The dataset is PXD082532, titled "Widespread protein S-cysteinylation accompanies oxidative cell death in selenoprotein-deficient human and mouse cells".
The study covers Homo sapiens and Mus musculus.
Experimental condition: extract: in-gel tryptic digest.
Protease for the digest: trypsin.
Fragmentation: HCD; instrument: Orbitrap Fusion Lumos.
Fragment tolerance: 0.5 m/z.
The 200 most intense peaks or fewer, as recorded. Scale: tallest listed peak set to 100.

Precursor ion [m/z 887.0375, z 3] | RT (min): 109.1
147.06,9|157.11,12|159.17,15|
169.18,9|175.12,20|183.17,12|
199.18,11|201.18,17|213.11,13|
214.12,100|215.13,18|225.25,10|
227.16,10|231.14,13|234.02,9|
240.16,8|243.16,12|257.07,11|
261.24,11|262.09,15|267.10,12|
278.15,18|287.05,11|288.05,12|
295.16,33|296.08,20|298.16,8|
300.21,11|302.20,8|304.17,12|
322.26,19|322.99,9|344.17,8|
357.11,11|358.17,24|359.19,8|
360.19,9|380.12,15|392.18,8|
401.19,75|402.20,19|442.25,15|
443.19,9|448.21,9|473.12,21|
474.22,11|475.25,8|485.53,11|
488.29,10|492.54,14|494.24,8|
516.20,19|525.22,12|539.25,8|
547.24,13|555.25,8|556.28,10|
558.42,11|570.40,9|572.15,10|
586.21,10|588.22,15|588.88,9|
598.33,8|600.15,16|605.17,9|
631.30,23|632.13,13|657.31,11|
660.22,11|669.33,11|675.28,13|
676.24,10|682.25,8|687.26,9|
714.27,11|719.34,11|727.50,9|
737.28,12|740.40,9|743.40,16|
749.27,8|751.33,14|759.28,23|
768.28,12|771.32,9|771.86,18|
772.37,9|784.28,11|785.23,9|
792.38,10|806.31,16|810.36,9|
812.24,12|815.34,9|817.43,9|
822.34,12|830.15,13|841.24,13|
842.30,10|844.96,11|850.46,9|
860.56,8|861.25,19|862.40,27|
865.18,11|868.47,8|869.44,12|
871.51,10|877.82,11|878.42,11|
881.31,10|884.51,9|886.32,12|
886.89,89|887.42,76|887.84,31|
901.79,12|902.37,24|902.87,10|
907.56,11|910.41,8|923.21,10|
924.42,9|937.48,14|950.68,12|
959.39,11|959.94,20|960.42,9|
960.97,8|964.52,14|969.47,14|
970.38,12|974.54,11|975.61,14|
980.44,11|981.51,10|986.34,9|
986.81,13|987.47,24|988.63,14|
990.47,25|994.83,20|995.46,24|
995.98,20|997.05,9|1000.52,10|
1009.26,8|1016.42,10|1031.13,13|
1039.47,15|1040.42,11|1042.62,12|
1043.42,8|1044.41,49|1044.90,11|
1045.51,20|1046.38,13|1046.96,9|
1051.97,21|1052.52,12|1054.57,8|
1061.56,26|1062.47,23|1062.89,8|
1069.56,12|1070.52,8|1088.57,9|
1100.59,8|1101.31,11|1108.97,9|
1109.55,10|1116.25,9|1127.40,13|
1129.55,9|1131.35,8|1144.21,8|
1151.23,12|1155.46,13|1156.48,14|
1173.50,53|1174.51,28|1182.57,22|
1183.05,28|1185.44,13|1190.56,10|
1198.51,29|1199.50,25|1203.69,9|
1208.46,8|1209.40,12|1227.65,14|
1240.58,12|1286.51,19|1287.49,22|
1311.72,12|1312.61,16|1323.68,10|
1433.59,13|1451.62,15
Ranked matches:
1) FAPEMDDYVGTFLEGC[Nethylmaleimide]QDDPER [near certain]
Elemental formula: C115H163N27O42S2
Calculated monoisotopic mass: 2658.0890 Da
Precursor mass error: +0.6 ppm
Intensity explained: 16%
Cleavages seen: 13 of 21
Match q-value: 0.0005
Protein: Myb-binding protein 1A (MYBBP1A, Q9BQG0)
Position in protein: 348-369
Species: Homo sapiens
Fragment ions: 401.19 y_3, 1173.50 y_9, 1044.41 y_8, 1174.51 y_9 isotope, 987.47 y_7, 631.30 y_5, 759.28 y_6, 175.12 y_1, 402.20 y_3 isotope, 516.20 y_4, 1286.51 y_10, 806.31 b_7, 988.63 y_7 isotope, 1155.46 y_9-H2O, 1433.59 y_11, 632.13 y_5 isotope, 304.17 y_2, 1042.62 y_17^2+, 687.26 b_12^2+, 298.16 b_3-H2O